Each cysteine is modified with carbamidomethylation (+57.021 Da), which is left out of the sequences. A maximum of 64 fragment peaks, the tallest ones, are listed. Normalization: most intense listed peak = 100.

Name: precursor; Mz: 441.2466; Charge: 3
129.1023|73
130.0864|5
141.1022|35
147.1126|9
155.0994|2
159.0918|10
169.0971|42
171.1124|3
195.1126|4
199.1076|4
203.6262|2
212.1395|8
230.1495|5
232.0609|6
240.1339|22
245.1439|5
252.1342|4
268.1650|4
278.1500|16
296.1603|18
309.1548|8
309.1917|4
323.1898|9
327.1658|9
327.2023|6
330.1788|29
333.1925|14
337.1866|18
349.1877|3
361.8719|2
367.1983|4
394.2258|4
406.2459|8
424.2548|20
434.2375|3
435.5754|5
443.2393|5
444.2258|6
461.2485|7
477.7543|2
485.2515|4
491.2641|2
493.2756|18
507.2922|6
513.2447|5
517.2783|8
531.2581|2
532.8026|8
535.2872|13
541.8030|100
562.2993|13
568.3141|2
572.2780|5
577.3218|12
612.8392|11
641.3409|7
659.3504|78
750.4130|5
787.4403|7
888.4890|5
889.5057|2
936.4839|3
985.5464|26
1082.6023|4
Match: PAAPPTKPTQWK, 0.99
Mods: none
Elemental formula: C62H96N16O16
Precursor mass error: -0.8 ppm
Share of listed intensity explained: 94%
Backbone bonds with an ion: 11 of 11
Organism: Homo sapiens
What each peak is: 147.1126 y1+; 333.1925 y2+; 461.2485 y3+; 562.2993 y4+; 659.3504 y5+; 330.1788 y5++; 787.4403 y6+; 394.2258 y6++; 888.4890 y7+; 985.5464 y8+; 493.2756 y8++; 1082.6023 y9+; 541.8030 y9++; 577.3218 y10++; 612.8392 y11++; 169.0971 b2+; 240.1339 b3+; 337.1866 b4+; 434.2375 b5+; 535.2872 b6+; 129.1023 y1-H2O+; 130.0864 y1-NH3+; 443.2393 y3-H2O+; 444.2258 y3-NH3+; 641.3409 y5-H2O+; 532.8026 y9-H2O++; 568.3141 y10-H2O++; 517.2783 b6-H2O+; 323.1898 b7-H2O++; 141.1022 a2+; 212.1395 a3+; 309.1917 a4+; 406.2459 a5+; 507.2922 a6+; 435.5754 precursor-NH3+++; 171.1124 internal PT-CO; 195.1126 internal PP; 199.1076 internal PT; 230.1495 internal TK; 278.1500 internal PPT-H2O; 296.1603 internal PPT; 309.1548 internal PTQ-H2O; 327.1658 internal PTQ; 327.2023 internal PTK; 367.1983 internal APPT; 424.2548 internal PPTK; 513.2447 internal PTQW; 159.0918 immonium W

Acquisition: Material from Homo sapiens was analysed. The protein sample was treated with trypsin for digestion. Dissociation method: HCD.